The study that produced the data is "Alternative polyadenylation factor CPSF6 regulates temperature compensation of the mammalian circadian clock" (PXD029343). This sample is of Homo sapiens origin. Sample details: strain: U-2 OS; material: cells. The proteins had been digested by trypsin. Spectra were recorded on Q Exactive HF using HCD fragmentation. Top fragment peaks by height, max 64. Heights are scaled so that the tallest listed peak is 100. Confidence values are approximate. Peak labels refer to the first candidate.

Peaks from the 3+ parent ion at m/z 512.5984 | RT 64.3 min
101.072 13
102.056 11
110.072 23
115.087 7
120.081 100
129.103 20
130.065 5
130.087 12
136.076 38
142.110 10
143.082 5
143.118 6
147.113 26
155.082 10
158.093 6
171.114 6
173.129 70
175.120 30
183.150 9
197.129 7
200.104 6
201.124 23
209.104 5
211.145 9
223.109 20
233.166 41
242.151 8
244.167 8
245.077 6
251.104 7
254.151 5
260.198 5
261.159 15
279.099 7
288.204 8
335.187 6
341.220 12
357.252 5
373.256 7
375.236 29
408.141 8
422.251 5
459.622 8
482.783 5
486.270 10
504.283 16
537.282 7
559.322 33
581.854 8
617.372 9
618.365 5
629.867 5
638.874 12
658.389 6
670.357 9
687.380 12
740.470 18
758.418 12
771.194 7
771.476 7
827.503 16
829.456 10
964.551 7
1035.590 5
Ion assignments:
m/z 175.120: y1
m/z 373.256: y3
m/z 559.322: y5
m/z 687.380: y6
m/z 758.418: y7
m/z 829.456: y8
m/z 201.124: b2
m/z 158.093: y1-NH3
m/z 670.357: y6-NH3
m/z 335.187: y6-H2O^2
m/z 173.129: a2
m/z 242.151: VAA internal
m/z 408.141: YDE internal
m/z 101.072: imm. Q
m/z 102.056: imm. E
m/z 136.076: imm. Y
Potential peptides:
#1 SLYDEVAAQGEVVR | high, 99%
Elemental formula: C66H106N18O24 | Mass error: +6.9 ppm | Explained intensity: 33% | Backbone bonds with an ion: 7 of 13 | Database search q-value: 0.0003 | Observed mass: 1534.773 Da